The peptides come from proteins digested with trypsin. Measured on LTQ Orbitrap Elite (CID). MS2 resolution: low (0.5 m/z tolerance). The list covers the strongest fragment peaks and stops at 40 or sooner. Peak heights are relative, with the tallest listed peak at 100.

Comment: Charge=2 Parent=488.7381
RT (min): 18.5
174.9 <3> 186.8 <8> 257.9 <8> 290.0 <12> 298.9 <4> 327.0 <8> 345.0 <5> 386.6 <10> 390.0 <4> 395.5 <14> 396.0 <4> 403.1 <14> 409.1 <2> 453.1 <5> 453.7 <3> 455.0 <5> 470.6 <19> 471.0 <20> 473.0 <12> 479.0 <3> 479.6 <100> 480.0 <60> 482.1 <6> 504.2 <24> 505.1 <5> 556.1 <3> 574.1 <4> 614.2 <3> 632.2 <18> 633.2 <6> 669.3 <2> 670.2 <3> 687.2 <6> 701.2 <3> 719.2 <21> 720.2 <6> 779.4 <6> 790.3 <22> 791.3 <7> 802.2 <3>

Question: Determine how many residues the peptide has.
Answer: Length: 9 residues.

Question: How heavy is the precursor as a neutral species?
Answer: The expression (m/z − 1.00728) × 2 evaluates to 975.462 Da.

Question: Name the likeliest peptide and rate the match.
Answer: ADASQTLDR, 0.99

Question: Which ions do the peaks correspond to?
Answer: 174.9 -> y(1); 186.8 -> b(2); 257.9 -> b(3); 290.0 -> y(2); 327.0 -> b(4)-H2O; 345.0 -> b(4); 386.6 -> y(7)-H2O 2+; 395.5 -> y(7) 2+; 403.1 -> y(3); 453.1 -> y(8) 2+; 455.0 -> b(5)-H2O; 473.0 -> b(5); 479.6 -> parent-H2O 2+; 504.2 -> y(4); 505.1 -> y(4) isotope; 556.1 -> b(6)-H2O; 574.1 -> b(6); 614.2 -> y(5)-H2O; 632.2 -> y(5); 633.2 -> y(5) isotope; 670.2 -> b(7)-NH3; 687.2 -> b(7); 701.2 -> y(6)-H2O; 719.2 -> y(6); 720.2 -> y(6) isotope; 790.3 -> y(7); 791.3 -> y(7) isotope; 802.2 -> b(8)

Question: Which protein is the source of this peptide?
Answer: Peptidoglycan-associated lipoprotein (pal, A0AAE2SZ26, Rhizobium leguminosarum), residues 82 to 90; number of other genes with the same peptide: 1.